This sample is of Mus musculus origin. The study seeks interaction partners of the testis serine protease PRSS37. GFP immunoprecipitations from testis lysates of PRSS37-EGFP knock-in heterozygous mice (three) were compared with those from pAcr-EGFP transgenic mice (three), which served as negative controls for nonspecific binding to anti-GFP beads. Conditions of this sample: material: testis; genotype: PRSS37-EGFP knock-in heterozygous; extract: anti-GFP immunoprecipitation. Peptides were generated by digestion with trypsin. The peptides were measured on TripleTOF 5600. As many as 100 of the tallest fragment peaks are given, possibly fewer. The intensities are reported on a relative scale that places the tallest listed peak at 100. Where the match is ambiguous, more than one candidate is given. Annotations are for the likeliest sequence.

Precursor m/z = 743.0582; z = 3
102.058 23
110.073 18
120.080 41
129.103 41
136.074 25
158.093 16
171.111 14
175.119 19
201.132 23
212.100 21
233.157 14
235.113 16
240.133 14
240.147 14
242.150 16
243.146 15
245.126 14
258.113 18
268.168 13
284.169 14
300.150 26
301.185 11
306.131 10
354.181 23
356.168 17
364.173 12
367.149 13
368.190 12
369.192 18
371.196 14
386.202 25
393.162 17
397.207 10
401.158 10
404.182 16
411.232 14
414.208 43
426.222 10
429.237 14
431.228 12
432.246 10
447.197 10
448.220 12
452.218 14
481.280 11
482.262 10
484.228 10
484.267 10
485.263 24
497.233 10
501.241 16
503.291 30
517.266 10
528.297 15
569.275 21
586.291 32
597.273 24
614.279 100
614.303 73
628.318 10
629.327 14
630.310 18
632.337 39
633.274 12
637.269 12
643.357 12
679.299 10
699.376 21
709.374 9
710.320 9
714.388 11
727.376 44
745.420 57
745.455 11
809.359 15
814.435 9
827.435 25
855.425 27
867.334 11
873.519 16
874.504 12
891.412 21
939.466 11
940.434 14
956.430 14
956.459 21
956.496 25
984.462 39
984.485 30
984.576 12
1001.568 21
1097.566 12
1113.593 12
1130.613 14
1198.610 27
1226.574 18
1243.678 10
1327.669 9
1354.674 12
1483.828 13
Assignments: 614.279 -> b_5; 745.420 -> y_7; 727.376 -> b_6; 414.208 -> b_3; 632.337 -> y_6; 586.291 -> a_5; 503.291 -> y_5; 984.485 -> b_8; 855.425 -> b_7; 827.435 -> a_7; 386.202 -> internal EQK; 597.273 -> b_5-17; 1001.568 -> y_9; 699.376 -> a_6; 175.119 -> y_1; 158.093 -> y_1-17; 242.150 -> internal AGL; 873.519 -> y_8; 243.146 -> y_5-18^2+; 1130.613 -> y_10; 245.126 -> y_2-17; 368.190 -> internal EQK-18; 1097.566 -> b_9; 1113.593 -> y_10-17; 1354.674 -> b_11; 1243.678 -> y_11; 484.228 -> b_8-17^2+; 709.374 -> b_6-18
First choice: RQEAELQELEQKLEAGLSR [secure, 99%]
Chemical formula: C93H159N29O34
Calculated mass: 2226.1604 Da
Explained intensity: 37%
Backbone bonds with an ion: 12 of 18
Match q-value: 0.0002
Organism: Mus musculus
Measured neutral mass: 2226.153 Da
Residues the ladder does not order: R1-E3, A4-E5, A15-S18